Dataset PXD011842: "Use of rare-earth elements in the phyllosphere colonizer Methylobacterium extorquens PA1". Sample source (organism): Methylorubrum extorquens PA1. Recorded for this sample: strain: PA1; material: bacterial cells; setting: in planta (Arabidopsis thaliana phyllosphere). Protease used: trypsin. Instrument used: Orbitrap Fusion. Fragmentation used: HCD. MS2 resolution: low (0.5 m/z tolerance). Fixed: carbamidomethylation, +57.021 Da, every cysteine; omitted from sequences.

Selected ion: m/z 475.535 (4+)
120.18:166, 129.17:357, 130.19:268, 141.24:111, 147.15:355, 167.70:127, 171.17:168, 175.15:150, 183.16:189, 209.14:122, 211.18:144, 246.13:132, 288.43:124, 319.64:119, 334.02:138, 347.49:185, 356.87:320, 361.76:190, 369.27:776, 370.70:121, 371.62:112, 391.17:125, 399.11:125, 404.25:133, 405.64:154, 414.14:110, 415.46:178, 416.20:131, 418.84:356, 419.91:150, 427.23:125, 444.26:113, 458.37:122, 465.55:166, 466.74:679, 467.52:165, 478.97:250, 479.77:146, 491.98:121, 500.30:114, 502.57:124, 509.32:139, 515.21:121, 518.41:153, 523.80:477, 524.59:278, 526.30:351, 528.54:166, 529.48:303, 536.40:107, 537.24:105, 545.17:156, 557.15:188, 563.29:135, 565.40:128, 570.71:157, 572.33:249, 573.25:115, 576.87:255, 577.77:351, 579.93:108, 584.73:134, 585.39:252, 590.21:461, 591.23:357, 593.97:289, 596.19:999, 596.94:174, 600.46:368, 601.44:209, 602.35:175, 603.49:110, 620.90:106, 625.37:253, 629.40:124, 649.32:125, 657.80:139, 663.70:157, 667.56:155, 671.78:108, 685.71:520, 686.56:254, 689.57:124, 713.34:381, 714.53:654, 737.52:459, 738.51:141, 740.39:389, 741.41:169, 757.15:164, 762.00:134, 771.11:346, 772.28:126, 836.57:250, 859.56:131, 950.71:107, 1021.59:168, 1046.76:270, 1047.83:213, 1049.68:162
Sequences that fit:
1. IGTERQPAPLVHALGIVK 99%
PTMs: none; Elemental formula: C86H147N25O23; Monoisotopic mass: 1898.1102 Da; Intensity explained: 29%; Bonds covered: 9 of 17; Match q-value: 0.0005; Protein match: Fumarate hydratase class II (fumC, A0AAX3W8Y6); Protein positions: 42-59; Observed mass: 1898.111 Da
Assigned peaks: 147.15 (y1) | 529.48 (y5) | 600.46 (y6) | 737.52 (y7) | 369.27 (y7²⁺) | 836.57 (y8) | 418.84 (y8²⁺) | 1046.76 (y10) | 523.80 (y10²⁺) | 596.19 (y17³⁺) | 171.17 (b2) | 685.71 (b13²⁺) | 771.11 (b15²⁺) | 129.17 (y1-H2O) | 738.51 (y7+i) | 1047.83 (y10+i)